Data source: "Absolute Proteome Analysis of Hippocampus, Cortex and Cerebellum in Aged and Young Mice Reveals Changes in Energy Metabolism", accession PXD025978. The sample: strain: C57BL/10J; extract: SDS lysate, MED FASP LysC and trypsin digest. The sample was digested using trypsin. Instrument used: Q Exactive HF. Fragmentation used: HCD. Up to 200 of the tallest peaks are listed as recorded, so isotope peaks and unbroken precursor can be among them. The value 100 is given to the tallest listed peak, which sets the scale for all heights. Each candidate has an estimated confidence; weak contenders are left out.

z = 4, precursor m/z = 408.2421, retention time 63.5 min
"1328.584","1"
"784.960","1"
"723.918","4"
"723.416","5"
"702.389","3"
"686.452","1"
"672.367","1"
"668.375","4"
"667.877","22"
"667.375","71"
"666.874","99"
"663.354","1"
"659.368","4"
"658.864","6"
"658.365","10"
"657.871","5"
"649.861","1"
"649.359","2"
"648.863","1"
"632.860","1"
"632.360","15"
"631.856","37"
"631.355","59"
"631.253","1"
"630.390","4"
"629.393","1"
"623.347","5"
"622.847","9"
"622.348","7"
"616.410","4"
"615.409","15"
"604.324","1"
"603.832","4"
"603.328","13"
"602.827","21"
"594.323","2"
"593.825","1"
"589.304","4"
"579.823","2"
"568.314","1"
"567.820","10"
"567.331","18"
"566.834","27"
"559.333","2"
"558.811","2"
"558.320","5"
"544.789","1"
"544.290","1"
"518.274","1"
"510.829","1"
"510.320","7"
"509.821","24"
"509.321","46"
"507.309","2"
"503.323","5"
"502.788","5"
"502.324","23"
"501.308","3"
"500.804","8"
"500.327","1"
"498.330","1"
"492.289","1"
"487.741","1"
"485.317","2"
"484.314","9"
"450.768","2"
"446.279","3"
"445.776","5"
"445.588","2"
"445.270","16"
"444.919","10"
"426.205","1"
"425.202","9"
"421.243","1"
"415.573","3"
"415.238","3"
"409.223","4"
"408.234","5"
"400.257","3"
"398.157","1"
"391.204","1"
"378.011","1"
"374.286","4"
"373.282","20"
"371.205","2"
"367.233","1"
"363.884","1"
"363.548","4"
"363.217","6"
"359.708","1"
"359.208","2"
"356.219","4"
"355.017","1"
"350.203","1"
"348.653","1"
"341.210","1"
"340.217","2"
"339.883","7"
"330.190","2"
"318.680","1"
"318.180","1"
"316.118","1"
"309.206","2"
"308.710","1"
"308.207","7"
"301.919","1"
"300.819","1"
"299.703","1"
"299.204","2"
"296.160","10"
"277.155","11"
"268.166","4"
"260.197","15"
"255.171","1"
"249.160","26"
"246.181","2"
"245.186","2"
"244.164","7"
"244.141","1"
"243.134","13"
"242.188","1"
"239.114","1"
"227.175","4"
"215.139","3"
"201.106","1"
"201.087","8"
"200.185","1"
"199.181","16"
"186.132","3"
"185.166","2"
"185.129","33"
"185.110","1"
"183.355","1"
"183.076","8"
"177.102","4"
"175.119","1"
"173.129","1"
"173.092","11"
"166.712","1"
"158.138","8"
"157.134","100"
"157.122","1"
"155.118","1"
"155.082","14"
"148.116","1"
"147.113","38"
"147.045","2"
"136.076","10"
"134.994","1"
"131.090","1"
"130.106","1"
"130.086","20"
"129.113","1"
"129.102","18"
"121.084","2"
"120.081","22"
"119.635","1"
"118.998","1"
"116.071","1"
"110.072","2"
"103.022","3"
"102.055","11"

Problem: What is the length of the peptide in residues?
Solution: Residue count: 14.

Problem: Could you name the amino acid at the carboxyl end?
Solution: Lysine (K)

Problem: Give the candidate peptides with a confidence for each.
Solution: ALLAEDARFQRLVK, confident

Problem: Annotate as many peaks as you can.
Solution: [(157.134, "a2"), (666.874, "y11²⁺"), (667.375, "y11²⁺ iso1"), (631.355, "y10²⁺"), (509.321, "y8²⁺"), (147.113, "y1"), (631.856, "y10²⁺ iso1"), (185.129, "b2"), (566.834, "y9²⁺"), (509.821, "y8²⁺ iso1"), (120.081, "immonium F"), (667.877, "y11²⁺ iso2"), (130.086, "y1-NH3"), (129.102, "y1-H2O"), (567.331, "y9²⁺ iso1"), (199.181, "internal LL-CO"), (632.360, "y10²⁺ iso2"), (173.092, "internal AE-CO"), (102.055, "immonium E"), (658.365, "y11-NH3²⁺"), (444.919, "y11³⁺"), (622.847, "y10-NH3²⁺"), (158.138, "a2 iso1"), (183.076, "internal AE-H2O"), (201.087, "internal AE"), (500.804, "y8-NH3²⁺"), (510.320, "y8²⁺ iso2"), (622.348, "y10-H2O²⁺"), (339.883, "y8³⁺"), (658.864, "y11-NH3²⁺ iso1"), (558.320, "y9-NH3²⁺"), (623.347, "y10-NH3²⁺ iso1"), (657.871, "y11-H2O²⁺"), (723.416, "y12²⁺"), (668.375, "y11²⁺ iso3"), (659.368, "y11-NH3²⁺ iso2"), (227.175, "internal LL"), (723.918, "y12²⁺ iso1"), (186.132, "b2 iso1"), (501.308, "y8-NH3²⁺ iso1"), (340.217, "y8³⁺ iso1"), (121.084, "immonium F iso1"), (246.181, "y2"), (632.860, "y10²⁺ iso3"), (148.116, "y1 iso1"), (129.113, "immonium R"), (200.185, "internal LL-CO iso1"), (130.106, "y1-H2O iso1"), (131.090, "y1-NH3 iso1"), (421.243, "y10³⁺")]